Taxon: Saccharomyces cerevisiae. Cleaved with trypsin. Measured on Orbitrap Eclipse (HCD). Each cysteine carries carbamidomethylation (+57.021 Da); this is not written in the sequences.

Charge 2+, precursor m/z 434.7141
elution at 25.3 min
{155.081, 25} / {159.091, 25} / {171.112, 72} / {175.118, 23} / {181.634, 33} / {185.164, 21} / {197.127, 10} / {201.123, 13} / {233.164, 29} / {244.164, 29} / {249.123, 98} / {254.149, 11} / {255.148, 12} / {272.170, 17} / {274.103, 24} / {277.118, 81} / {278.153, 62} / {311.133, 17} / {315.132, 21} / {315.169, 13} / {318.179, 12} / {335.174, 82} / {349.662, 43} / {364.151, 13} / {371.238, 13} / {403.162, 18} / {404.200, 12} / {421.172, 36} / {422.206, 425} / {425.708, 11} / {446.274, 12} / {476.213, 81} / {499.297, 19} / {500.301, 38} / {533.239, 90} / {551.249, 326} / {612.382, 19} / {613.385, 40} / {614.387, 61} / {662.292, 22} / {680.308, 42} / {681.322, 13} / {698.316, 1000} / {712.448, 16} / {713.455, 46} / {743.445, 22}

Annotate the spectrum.
698.316 (y6), 422.206 (y4), 551.249 (y5), 249.123 (int(FE-CO)), 533.239 (y5-H2O), 335.174 (y3), 277.118 (int(FE)), 171.112 (b2), 278.153 (y2), 349.662 (y6²⁺), 680.308 (y6-H2O), 421.172 (int(FESG)), 274.103 (int(ESG)), 364.151 (int(FES)), 318.179 (b3), 425.708 (precursor-H2O²⁺)

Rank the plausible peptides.
GLFESGMK (secure)
Likely also present: GPVLQVPR (2+, m/z 433.27): 155.081 (b2), 175.118 (y1), 254.149 (b3), 272.170 (y2), 371.238 (y3), 499.297 (y4), 612.382 (y5)